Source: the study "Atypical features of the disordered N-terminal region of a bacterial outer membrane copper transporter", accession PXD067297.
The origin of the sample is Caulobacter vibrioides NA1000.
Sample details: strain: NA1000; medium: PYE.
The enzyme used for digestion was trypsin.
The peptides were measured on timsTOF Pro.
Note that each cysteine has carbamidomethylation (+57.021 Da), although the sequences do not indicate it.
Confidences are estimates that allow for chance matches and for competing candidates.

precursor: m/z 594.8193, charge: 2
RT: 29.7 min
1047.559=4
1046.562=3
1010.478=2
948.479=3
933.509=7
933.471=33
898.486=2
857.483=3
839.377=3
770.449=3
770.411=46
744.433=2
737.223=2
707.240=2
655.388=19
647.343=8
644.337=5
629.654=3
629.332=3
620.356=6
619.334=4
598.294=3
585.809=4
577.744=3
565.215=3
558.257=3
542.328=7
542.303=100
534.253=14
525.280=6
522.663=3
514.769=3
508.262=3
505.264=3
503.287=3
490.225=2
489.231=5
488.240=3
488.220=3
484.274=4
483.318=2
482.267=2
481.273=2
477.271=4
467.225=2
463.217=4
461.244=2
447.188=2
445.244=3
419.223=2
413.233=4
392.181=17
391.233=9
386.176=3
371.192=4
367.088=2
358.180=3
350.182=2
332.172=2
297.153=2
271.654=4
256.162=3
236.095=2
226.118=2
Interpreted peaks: 445.24 -> y4, 542.30 -> y5 +P, 271.65 -> y5^2+, 655.39 -> y6 +L, 770.41 -> y7 +D, 933.47 -> y8 +Y, 1046.56 -> y9 +L, 256.16 -> b3 +AAL, 419.22 -> b4 +Y, 534.25 -> b5 +D, 647.34 -> b6 +L, 525.28 -> y5-NH3, 514.77 -> y9-H2O^2+, 629.33 -> b6-H2O, 391.23 -> a4, 585.81 -> p-H2O^2+, 297.15 -> internal-PAQ, 392.18 -> internal-LYD, 463.22 -> internal-ALYD, 489.23 -> internal-YDLP, 505.26 -> internal-LYDL
Match: AALYDLPAQAR
P(correct): 0.99
Alternatives: none close
Chemical formula: C53H85N15O16
Calculated monoisotopic mass: 1187.6299 Da
Mass error: -4.9 ppm
Intensity explained: 69%
Bonds covered: 6 of 10
Protein's organism: Caulobacter vibrioides